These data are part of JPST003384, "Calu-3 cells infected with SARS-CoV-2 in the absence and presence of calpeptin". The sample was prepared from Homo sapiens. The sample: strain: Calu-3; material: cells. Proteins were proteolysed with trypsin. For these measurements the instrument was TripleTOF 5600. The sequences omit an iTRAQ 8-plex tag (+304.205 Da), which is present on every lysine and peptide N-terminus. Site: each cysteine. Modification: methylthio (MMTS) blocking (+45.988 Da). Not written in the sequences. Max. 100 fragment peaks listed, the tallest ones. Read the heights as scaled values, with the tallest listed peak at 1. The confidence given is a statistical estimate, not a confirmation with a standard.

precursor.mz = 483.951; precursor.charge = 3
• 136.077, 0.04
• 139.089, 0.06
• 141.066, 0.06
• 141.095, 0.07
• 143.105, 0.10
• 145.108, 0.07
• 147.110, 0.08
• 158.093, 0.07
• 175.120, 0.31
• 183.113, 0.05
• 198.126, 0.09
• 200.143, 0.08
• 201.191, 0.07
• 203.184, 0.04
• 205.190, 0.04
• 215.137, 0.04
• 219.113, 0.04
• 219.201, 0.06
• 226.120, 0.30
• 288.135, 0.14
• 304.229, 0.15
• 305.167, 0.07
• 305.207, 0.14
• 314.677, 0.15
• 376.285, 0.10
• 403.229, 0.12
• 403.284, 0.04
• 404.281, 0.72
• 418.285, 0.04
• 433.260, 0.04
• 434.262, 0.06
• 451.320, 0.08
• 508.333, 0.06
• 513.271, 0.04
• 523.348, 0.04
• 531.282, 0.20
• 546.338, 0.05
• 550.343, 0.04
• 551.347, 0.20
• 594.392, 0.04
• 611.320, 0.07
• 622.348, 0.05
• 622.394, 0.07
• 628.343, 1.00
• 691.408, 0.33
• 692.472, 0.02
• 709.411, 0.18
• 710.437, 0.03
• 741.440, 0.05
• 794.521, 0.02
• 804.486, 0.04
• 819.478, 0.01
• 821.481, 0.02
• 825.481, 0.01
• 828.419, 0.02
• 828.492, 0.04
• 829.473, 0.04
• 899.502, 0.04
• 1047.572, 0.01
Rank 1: VFASLPQVER, 99%
PTMs: only the fixed ones; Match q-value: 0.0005; Source protein: WD repeat-containing protein 1 (WDR1, O75083); Location: 8-17; Organism: Homo sapiens; Residues the ladder does not order: V8-E9
Assigned peaks:
mz,ion
175.120,y1
403.229,y3
531.282,y4
628.343,y5
314.677,y5++
741.440,y6
899.502,y8
404.281,b1
551.347,b2
622.394,b3
709.411,b4
158.093,y1-NH3
513.271,y4-H2O
611.320,y5-NH3
691.408,b4-H2O
804.486,b5-H2O
376.285,a1
523.348,a2
594.392,a3
198.126,int. PQ-CO
219.113,int. FA
226.120,int. PQ